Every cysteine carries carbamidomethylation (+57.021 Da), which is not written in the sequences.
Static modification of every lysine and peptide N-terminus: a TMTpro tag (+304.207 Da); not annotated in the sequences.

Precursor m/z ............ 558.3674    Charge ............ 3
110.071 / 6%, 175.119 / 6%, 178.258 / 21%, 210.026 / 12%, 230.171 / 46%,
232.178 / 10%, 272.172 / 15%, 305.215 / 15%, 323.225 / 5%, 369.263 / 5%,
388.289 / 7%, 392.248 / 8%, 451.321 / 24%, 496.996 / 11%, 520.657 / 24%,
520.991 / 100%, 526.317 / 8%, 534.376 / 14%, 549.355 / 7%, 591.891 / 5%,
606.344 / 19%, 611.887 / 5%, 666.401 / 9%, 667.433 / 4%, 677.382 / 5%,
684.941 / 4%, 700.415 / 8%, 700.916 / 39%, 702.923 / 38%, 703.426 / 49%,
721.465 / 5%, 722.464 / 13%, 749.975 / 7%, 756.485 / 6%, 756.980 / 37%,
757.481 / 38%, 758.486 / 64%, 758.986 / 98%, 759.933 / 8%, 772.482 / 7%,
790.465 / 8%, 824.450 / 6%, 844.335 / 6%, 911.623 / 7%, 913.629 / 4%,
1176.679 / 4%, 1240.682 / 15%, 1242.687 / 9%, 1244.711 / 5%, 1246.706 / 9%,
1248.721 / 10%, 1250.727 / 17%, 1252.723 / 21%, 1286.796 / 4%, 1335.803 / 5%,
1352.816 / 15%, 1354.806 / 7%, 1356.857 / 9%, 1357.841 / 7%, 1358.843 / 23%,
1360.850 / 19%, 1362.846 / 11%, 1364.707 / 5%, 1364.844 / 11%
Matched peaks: 451.321 (y(1)+ +K) | 534.376 (y(4)++ +ALK) | 591.891 (y(5)++ +D) | 392.248 (b(1)+ +S) | 606.344 (b(3)+ +VD) | 677.382 (b(4)+ +A) | 790.465 (b(5)+ +L) | 611.887 (b(6)++ +K) | 305.215 (cleaved tag)
Candidate peptides:
* SVDALKK, highly likely
PTMs: only the fixed ones
Calculated monoisotopic mass: 1672.0705 Da
Bond coverage: 6 of 6
Species: Mus musculus
Precursor neutral mass: 1672.080 Da
Residues whose order the peaks leave open: none

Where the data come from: The origin of the sample is Mus musculus. Conditions of this sample: material: heart. Proteins were subjected to digestion with trypsin. Setup: Orbitrap Fusion Lumos, HCD.